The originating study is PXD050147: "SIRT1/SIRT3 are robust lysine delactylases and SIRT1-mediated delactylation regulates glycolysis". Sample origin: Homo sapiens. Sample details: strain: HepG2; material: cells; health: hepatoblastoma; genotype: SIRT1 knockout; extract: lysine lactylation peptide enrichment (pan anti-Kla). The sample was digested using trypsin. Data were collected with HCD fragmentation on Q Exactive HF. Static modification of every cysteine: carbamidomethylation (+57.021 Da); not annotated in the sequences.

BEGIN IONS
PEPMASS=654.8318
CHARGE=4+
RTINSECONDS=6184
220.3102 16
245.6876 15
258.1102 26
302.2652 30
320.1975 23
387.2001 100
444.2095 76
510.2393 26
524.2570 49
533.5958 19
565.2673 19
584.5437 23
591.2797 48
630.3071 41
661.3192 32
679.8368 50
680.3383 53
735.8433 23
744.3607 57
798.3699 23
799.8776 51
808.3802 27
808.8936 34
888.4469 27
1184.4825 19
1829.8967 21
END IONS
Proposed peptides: {"NEK[+72.0211]FPSLLQEVLQGYHHHPDR": "likely"}
Precursor neutral mass: 2615.298 Da
Peaks accounted for:
387.2001	y3 +PDR
524.2570	y4 +H
661.3192	y5 +H
798.3699	y6 +H
630.3071	y10(2+)
679.8368	y11(2+) +V
744.3607	y12(2+) +E
808.3802	y13(2+) +Q
444.2095	b3 +NEK[+72.0211]
591.2797	b4 +F
888.4469	b7 +PSL
735.8433	y12-NH3(2+)
799.8776	y13-NH3(2+)
258.1102	QE internal
680.3383	y11(2+)+i